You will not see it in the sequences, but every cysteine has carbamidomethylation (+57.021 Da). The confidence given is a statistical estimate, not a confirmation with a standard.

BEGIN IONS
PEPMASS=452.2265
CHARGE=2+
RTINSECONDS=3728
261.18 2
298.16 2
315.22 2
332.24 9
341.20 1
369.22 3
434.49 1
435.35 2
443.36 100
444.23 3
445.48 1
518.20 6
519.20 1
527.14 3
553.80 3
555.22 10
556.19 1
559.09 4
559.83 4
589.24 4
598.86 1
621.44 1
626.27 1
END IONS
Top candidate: QWAWANK (0.98)
Elemental formula: C43H58N12O10; Error: -1.6 ppm; Intensity explained: 81%; Bond coverage: 3 of 6; Precursor neutral mass: 902.438 Da
Peaks accounted for:
y3: 332.24
b3-NH3: 369.22
p-H2O++: 443.36
y4: 518.20
y4 iso1: 519.20
b4-NH3: 555.22
b4-NH3 iso1: 556.19
y5: 589.24

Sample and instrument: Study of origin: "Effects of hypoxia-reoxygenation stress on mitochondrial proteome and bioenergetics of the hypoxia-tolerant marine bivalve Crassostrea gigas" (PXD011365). In terms of species, the sample is from Magallana gigas. Experimental condition: material: gill mitochondria; extract: phosphoprotein-enriched mitochondrial proteins. Proteins were proteolysed with trypsin. Fragmentation technique: CID. Fragment m/z values are accurate only to about 0.5.